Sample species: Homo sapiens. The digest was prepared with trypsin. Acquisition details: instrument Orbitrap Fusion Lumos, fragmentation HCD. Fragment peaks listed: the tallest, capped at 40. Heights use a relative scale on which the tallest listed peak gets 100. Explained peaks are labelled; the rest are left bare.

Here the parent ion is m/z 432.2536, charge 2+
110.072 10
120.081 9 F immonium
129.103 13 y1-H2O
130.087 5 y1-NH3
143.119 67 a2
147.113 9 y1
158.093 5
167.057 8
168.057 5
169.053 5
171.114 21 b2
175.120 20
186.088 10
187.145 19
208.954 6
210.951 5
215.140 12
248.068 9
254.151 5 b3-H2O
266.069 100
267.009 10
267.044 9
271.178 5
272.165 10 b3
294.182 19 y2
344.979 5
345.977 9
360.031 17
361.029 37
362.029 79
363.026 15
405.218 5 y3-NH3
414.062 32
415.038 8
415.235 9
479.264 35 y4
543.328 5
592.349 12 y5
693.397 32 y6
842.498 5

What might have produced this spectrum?
AVTLGQFK (very strong)

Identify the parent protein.
Axin-1 (AXIN1, O15169), residues 804 to 811.

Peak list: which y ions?
y1, y2, y4, y5 and y6.

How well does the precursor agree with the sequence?
The calculated m/z equals 432.2529; accordingly, the error equals +1.6 ppm.

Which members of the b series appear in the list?
b2 and b3.